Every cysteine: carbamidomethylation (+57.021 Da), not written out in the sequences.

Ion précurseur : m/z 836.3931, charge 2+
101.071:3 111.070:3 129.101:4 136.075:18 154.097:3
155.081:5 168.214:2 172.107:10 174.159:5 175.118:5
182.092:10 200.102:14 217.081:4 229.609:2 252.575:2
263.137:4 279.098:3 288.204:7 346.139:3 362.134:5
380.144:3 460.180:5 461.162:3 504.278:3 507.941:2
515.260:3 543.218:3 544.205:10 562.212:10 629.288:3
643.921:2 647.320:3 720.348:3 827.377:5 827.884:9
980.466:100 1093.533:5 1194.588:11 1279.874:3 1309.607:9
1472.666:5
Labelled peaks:
mz,ion
175.118,y1 +R
288.204,y2 +I
504.278,y4 +SE
720.348,y6 +SE
980.466,y8 +PY
1093.533,y9 +L
1194.588,y10 +T
1309.607,y11 +D
1472.666,y12 +Y
200.102,b2 +QA
182.092,b2-H2O
346.139,b3-NH3
460.180,b4-H2O
461.162,b4-NH3
562.212,b5-NH3
101.071,a1
172.107,a2
827.377,precursor-H2O++
827.884,precursor-NH3++
217.081,int(DT)
279.098,int(YD)
362.134,int(YDT-H2O)
380.144,int(YDT)
136.075,Imm-Y
ID: QAYDTLPYSESEIR
Confidence: high, 99%
Modified residues: none; Formula: C73H110N18O27; Residues whose order the peaks leave open: Q1-A2, P7-Y8, S9-E10, S11-E12

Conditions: Digested with trypsin. Measured on Q Exactive.